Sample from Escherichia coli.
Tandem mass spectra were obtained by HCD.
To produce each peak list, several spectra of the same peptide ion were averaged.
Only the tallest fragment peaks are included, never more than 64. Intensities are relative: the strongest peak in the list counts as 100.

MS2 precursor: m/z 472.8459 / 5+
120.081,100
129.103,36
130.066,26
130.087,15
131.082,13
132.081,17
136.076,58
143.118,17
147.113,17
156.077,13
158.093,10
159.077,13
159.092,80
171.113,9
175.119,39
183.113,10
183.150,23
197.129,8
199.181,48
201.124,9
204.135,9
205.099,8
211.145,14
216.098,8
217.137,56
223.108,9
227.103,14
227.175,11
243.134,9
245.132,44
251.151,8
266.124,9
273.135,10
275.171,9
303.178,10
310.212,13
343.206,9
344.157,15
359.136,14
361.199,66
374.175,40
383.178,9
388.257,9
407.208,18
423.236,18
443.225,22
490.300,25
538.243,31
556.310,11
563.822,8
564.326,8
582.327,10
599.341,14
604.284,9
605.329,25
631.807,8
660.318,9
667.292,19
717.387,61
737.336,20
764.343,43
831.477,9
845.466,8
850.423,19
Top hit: KITIHHDPIAAVNWPEMTMR 0.90
Molecular formula: C105H166N30O28S2
Monoisotopic mass: 2359.1929 Da
Species: Escherichia coli
Residues the ladder does not order: K1-D7, P8-A10, V12-W14, T18-M19
Peak annotations: 158.093 [y1-NH3], 159.092 [immonium W], 175.119 [y1], 407.208 [y3], 423.236 [b7++], 538.243 [y4], 563.822 [b10++], 564.326 [b10++ iso1], 599.341 [b11++], 667.292 [y5], 764.343 [y6], 845.466 [b7]